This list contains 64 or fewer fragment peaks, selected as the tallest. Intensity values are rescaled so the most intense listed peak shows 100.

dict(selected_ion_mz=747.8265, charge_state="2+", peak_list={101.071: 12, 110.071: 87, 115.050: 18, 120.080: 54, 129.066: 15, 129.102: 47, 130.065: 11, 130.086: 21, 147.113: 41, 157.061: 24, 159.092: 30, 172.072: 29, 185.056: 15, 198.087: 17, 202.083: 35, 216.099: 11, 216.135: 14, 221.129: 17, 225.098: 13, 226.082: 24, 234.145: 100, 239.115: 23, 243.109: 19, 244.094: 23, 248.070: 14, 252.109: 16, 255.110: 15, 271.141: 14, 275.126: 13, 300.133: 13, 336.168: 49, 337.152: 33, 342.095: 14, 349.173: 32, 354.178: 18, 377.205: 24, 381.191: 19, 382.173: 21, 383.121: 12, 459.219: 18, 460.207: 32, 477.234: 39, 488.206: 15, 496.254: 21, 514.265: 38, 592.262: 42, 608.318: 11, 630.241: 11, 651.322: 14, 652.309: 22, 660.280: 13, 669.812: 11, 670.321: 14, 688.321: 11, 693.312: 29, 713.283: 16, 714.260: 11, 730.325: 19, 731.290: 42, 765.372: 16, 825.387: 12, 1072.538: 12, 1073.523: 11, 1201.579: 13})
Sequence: SHSSSASSAESQDSK
Confidence in the match: fairly high
Elemental formula: C56H91N19O29; Mass error: +10.3 ppm; Share of listed intensity explained: 39%; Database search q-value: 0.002; Protein: E3 ubiquitin-protein ligase RBBP6 (RBBP6, Q7Z6E9); Protein positions: 1713-1727; Precursor neutral mass: 1493.638 Da
Annotation:
* 101.071 = immonium Q
* 110.071 = immonium H
* 129.102 = y1-H2O
* 130.086 = y1-NH3
* 147.113 = y1
* 216.135 = y2-H2O
* 225.098 = b2
* 234.145 = y2
* 349.173 = y3
* 459.219 = y4-H2O
* 460.207 = y4-NH3
* 477.234 = y4
* 592.262 = y12^2+
* 693.312 = y6
* 713.283 = b8-H2O
* 731.290 = b8

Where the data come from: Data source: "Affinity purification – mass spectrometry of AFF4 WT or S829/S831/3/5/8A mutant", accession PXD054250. Sample from Homo sapiens. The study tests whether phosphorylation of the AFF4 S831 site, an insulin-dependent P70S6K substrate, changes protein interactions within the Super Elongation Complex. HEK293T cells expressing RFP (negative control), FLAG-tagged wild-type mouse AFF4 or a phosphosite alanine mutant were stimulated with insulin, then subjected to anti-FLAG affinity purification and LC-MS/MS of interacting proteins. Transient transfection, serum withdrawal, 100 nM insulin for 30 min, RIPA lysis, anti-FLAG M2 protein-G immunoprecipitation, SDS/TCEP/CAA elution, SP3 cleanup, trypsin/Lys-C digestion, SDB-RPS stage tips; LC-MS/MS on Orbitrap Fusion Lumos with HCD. Sample conditions: strain: HEK293T; material: cells; treatment: insulin; dose: 100 nM; time: 30 min; extract: anti-FLAG immunoprecipitation. The digesting enzyme was trypsin. Spectrometer: Orbitrap Fusion Lumos. Processing: isotope clusters collapsed and converted to charge 1; other peaks left as measured.